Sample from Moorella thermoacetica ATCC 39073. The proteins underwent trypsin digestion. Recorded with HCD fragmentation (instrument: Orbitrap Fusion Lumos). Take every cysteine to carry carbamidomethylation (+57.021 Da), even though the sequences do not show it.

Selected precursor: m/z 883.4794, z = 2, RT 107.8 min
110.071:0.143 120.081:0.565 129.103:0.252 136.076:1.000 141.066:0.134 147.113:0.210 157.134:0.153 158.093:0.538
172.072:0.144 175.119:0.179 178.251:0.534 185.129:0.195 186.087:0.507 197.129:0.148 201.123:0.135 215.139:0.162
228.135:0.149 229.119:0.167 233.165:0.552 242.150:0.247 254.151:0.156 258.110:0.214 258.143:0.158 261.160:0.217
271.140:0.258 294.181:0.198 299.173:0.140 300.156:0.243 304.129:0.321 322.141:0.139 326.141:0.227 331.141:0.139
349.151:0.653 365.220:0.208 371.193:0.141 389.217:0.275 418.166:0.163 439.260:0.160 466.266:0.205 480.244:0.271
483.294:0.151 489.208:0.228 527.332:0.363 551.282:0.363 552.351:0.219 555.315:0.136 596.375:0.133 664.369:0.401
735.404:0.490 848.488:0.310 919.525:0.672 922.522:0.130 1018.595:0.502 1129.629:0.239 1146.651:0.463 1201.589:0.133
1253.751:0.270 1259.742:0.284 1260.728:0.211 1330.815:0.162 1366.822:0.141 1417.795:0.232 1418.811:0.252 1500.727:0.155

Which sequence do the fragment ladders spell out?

Charge 2+ and m/z 883.4794 put the neutral mass of the precursor at 1764.944 Da.

y series read C-terminus first; origin at water plus a proton (19.018):
y1 147.113: +128.095 = K
y2 294.181: +147.068 = F
y3 365.220: +71.039 = A
y4 480.244: +115.024 = D
y5 551.282: +71.038 = A
y6 664.369: +113.087 = L/I
y7 735.404: +71.035 = A
y8 848.488: +113.084 = L/I
y9 919.525: +71.037 = A
y10 1018.595: +99.070 = V
y11 1146.651: +128.056 = Q
y12 1259.742: +113.091 = L/I
y14 1417.795: +158.053 = a gap that may be A + S, or G + T (this step gives no order)
From the last y ion up to MH+: 348.16 = a gap that this step does not resolve

With a proton (1.007) as the starting point, the b ladder from the N-terminus reads:
b2 186.087: +185.080 = a gap that may be A + N, or G + Q (this step gives no order)
b3 349.151: +163.064 = Y

The steps fix (185.080 Da)Y(158.053 Da)LQVALALADAFK, where a mass stands for residues that they leave open. Leu and Ile weigh the same, so both are written L.

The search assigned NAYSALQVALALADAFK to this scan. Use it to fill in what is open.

NA weighs 185.080, for the gap of 185.080.
SA weighs 158.069, for the gap of 158.053.
Its calculated mass is 1764.941 Da, and the precursor gives 1764.944.

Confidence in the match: 0.99
Peak assignments: 147.11 -> y1, 294.18 -> y2, 365.22 -> y3, 480.24 -> y4, 551.28 -> y5, 664.37 -> y6, 735.40 -> y7, 848.49 -> y8, 919.53 -> y9, 1018.60 -> y10, 1146.65 -> y11, 1259.74 -> y12, 1417.80 -> y14, 186.09 -> b2, 349.15 -> b3, 129.10 -> y1-H2O, 1129.63 -> y11-NH3, 331.14 -> b3-H2O, 489.21 -> b5-H2O, 158.09 -> a2, 157.13 -> internal AL-CO, 185.13 -> internal AL, 228.14 -> internal QV, 242.15 -> internal LQ, 258.11 -> internal ADA, 299.17 -> internal QVA, 300.16 -> internal LAD, 304.13 -> internal AYS-H2O, 322.14 -> internal AYS, 371.19 -> internal ALAD, 120.08 -> Imm-F, 136.08 -> Imm-Y